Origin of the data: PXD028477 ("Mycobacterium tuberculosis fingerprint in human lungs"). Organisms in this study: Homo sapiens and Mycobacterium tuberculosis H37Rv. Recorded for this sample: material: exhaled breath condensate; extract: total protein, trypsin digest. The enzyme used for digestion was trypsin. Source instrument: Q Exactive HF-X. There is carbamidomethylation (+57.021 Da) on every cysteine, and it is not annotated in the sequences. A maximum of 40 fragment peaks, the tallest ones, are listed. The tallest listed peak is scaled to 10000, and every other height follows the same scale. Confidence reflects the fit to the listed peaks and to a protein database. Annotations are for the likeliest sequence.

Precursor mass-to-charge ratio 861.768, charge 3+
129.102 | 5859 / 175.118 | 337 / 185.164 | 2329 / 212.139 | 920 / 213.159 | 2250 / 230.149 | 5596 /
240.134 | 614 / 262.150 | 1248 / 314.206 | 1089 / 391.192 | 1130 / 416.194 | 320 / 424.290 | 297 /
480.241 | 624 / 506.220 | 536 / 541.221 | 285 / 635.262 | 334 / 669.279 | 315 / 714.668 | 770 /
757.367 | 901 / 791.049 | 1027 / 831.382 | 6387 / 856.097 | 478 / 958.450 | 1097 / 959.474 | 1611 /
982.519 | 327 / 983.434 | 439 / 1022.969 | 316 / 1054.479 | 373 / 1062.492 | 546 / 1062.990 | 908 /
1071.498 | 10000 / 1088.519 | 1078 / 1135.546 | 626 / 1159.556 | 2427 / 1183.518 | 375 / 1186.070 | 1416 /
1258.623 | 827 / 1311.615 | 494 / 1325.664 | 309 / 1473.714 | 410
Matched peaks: y19^2 at 1071.498; y7 at 831.382; internal TK at 230.149; y10 at 1159.556; a2 at 185.164; b2 at 213.159; y8 at 959.474; y21^2 at 1186.070; y2 at 262.150; y3 at 391.192; y17^2 at 958.450; b3 at 314.206; y9 at 1088.519; y21^3 at 791.049; internal TK-H2O at 212.139; y19-NH3^2 at 1062.990; y20^3 at 757.367; y11 at 1258.623; y20^2 at 1135.546; y8^2 at 480.241; y19-H2O^2 at 1062.492; y4 at 506.220; precursor-NH3^3 at 856.097; y13 at 1473.714; y1 at 175.118; y5 at 635.262; b9 at 982.519; y7^2 at 416.194; y18^2 at 1022.969; internal PEGQEQ at 669.279; b12 at 1325.664; b4-H2O at 424.290; internal PEGQE at 541.221
Match: VITKPEGQEQSQVAEKPVEDESR
Confidence in the match: 0.99
Modifications: none | Elemental formula: C108H179N31O42 | Explained intensity: 84% | Protein's organism: Bos taurus | Neutral mass: 2582.282 Da